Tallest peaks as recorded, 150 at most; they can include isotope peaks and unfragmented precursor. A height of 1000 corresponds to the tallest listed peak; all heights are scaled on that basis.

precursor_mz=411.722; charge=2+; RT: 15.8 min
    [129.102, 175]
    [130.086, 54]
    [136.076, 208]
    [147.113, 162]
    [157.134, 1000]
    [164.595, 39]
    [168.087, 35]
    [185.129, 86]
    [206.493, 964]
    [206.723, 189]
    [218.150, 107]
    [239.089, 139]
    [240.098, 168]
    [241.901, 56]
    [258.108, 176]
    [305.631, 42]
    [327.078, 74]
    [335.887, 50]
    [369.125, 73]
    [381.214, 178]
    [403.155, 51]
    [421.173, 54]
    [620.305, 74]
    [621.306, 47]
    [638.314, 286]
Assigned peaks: a2 at 157.134 | y5 at 638.314 | Imm-Y at 136.076 | y3 at 381.214 | int EQ at 258.108 | y1-H2O at 129.102 | int EQ-H2O at 240.098 | y1 at 147.113 | y2 at 218.150 | b2 at 185.129 | y5-H2O at 620.305 | int EQY at 421.173 | y1-NH3 at 130.086 | y5-H2O 13C at 621.306
Ranked matches: {"AIEQYAK": "95%"}
Chemical formula: C37H59N9O12; Monoisotopic mass: 821.4283 Da; Intensity explained: 62%; Cleavages seen: 4 of 6; Residues the ladder does not order: A1-I2, E3-Q4

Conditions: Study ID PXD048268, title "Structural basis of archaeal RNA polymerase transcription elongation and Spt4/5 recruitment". The sample was obtained from Pyrococcus furiosus. Conditions of this sample: material: His-tag affinity eluate from cell lysate; genotype: His-tagged rpoD (RNA polymerase subunit D); treatment: pulldown bait: His-tagged RNA polymerase; time: 12 hours growth; medium: half-strength SME with yeast extract, peptone, pyruvate; setting: 95 °C, anaerobic. Proteolysis: trypsin. Spectra were acquired on Q Exactive HF.